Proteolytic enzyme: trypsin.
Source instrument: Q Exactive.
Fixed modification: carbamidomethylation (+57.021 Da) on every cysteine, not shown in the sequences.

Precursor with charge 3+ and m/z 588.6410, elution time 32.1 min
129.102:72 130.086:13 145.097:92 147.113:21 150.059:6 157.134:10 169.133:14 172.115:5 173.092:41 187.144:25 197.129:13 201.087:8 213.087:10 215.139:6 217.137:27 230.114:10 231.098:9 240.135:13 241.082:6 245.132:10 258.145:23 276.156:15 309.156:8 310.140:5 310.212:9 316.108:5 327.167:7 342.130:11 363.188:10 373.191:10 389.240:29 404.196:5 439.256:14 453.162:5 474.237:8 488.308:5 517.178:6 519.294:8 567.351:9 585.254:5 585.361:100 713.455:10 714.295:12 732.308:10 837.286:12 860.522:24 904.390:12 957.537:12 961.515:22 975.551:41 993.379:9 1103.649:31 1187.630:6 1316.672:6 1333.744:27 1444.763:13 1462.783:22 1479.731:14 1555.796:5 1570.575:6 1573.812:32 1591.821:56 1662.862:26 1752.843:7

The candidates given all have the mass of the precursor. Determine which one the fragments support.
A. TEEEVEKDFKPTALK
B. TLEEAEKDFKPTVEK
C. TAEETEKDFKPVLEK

TAEETEKDFKPVLEK, labeled C.

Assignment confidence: 99%
Peak annotations: 147.11 = y_1+, 276.16 = y_2+, 389.24 = y_3+, 488.31 = y_4+, 585.36 = y_5+, 713.46 = y_6+, 860.52 = y_7+, 975.55 = y_8+, 1103.65 = y_9+, 1333.74 = y_11+, 1462.78 = y_12+, 1591.82 = y_13+, 1662.86 = y_14+, 173.09 = b_2+, 904.39 = b_8+, 129.10 = y_1-H2O+, 130.09 = y_1-NH3+, 258.15 = y_2-H2O+, 567.35 = y_5-H2O+, 957.54 = y_8-H2O+, 1444.76 = y_12-H2O+, 1573.81 = y_13-H2O+, 145.10 = a_2+, 169.13 = int PV-CO, 197.13 = int PV, 201.09 = int AE, 213.09 = int ET-H2O, 231.10 = int ET, 310.21 = int PVL, 439.26 = int PVLE, 519.29 = int KDFK